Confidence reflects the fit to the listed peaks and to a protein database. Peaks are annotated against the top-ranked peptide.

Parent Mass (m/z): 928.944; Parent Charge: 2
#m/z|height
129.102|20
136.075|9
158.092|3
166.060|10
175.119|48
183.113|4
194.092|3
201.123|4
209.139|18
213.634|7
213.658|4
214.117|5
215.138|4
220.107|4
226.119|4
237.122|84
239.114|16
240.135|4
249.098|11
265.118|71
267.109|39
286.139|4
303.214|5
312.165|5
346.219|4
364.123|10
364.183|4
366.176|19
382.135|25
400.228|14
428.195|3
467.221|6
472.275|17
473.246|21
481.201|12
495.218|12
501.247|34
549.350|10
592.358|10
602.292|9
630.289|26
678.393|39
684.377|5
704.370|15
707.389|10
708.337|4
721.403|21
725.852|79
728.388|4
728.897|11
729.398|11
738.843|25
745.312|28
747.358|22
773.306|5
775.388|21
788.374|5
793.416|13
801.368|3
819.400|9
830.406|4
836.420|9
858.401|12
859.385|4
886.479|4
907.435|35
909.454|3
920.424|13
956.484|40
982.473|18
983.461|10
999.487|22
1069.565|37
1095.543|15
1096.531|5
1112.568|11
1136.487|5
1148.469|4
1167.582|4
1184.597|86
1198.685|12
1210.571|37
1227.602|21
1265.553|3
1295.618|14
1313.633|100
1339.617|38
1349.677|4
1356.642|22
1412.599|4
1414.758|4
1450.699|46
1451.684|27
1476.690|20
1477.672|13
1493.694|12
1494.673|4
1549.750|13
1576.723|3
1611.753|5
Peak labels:
175.12	y1
346.22	y2
592.36	y4
721.40	y5
836.42	y6
999.49	y7
1112.57	y8
1227.60	y9
1356.64	y10
1493.69	y11
747.36	y11²⁺
265.12	b2
364.18	b3
501.25	b4
630.29	b5
745.31	b6
858.40	b7
1136.49	b9
1265.55	b10
1412.60	b11
158.09	y1-NH3
704.37	y5-NH3
819.40	y6-NH3
982.47	y7-NH3
1095.54	y8-NH3
1210.57	y9-NH3
1339.62	y10-NH3
1476.69	y11-NH3
738.84	y11-NH3²⁺
788.37	y12-NH3²⁺
237.12	a2
602.29	a5
830.41	a7
920.42	prec-NH3²⁺
239.11	int(HE-CO)
249.10	int(HE-H2O)
267.11	int(HE)
364.12	int(HED-H2O)
366.18	int(VHE)
382.14	int(HED)
481.20	int(VHED)
495.22	int(HEDI)
136.08	imm(Y)
First choice: TYVHEDIYDEFVK(+43.01)R [favoured]

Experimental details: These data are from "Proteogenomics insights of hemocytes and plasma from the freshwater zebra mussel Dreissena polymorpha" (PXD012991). Species: Dreissena polymorpha. Protease: trypsin. Instrument: Q Exactive.